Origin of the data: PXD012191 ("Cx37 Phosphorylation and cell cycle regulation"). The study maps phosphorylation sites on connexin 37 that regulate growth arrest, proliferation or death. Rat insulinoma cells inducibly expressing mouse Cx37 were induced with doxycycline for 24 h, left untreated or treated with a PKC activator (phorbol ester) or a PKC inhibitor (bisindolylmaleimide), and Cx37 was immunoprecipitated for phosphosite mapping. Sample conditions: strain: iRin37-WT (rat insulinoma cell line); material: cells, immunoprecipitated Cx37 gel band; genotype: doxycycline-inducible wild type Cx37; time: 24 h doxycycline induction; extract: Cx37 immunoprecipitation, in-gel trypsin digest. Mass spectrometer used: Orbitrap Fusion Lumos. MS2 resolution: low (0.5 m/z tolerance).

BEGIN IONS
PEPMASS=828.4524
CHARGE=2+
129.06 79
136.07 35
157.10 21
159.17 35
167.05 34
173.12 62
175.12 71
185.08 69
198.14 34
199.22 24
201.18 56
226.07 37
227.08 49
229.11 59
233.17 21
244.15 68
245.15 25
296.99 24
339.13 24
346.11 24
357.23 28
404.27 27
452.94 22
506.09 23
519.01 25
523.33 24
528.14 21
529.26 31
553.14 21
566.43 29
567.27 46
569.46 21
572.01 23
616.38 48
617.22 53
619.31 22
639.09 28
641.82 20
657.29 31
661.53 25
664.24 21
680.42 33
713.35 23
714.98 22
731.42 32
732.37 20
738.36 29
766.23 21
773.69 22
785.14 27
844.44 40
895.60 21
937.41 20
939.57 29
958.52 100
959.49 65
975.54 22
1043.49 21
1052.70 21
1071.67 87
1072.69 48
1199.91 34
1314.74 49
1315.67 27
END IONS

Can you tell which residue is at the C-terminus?
R = arginine.

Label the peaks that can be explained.
175.12 -> y1 +R, 529.26 -> y4 +IIQ, 616.38 -> y5 +S, 731.42 -> y6 +D, 844.44 -> y7 +I, 958.52 -> y8 +N, 1071.67 -> y9 +L, 1199.91 -> y10 +K, 1314.74 -> y11 +D, 229.11 -> b2 +(+42.01)-AD, 157.10 -> y1-18, 713.35 -> y6-18, 567.27 -> b5-18, 680.42 -> b6-18, 201.18 -> a2, 959.49 -> y8 13C, 1072.69 -> y9 13C, 1315.67 -> y11 13C

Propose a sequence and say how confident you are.
(+42.01)-ADIDKLNIDSIIQR
Chance of being right: 0.98

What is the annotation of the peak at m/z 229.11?
Ion: b2. m/z: 229.11. Corresponds to the first 2 residues (AD), charge 1+.